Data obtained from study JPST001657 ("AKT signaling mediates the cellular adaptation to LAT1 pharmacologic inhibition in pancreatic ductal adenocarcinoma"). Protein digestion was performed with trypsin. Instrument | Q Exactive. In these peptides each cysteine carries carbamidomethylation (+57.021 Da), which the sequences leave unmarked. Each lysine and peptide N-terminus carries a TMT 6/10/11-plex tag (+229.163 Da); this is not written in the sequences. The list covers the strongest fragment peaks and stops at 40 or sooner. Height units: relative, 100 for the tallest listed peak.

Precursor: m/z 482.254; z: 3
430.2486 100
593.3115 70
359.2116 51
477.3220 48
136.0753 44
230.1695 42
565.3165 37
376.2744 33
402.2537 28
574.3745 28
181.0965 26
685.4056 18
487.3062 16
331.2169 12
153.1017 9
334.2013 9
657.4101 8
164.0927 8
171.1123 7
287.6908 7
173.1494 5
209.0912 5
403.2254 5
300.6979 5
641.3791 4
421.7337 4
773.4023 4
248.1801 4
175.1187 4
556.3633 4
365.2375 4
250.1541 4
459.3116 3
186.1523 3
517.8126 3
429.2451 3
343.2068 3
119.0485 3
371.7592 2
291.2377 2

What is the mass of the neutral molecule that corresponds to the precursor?
The neutral mass is 1443.740 Da, from (m/z − 1.00728) × 3.

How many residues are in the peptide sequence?
Its length is 8 residues.

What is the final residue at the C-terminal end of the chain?
Lysine, K.

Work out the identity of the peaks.
y1 = 376.2744, y2 = 477.3220, y3 = 574.3745, y3++ = 287.6908, b1 = 359.2116, b2 = 430.2486, b3 = 593.3115, y2-H2O = 459.3116, y3-H2O = 556.3633, y4-H3PO4 = 657.4101, b5-H3PO4 = 773.4023, a1 = 331.2169, a2 = 402.2537, a3 = 565.3165, imm. Y = 136.0753, intact tag = 230.1695

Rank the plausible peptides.
EAYPT[Phospho]PTK
ID confidence: confident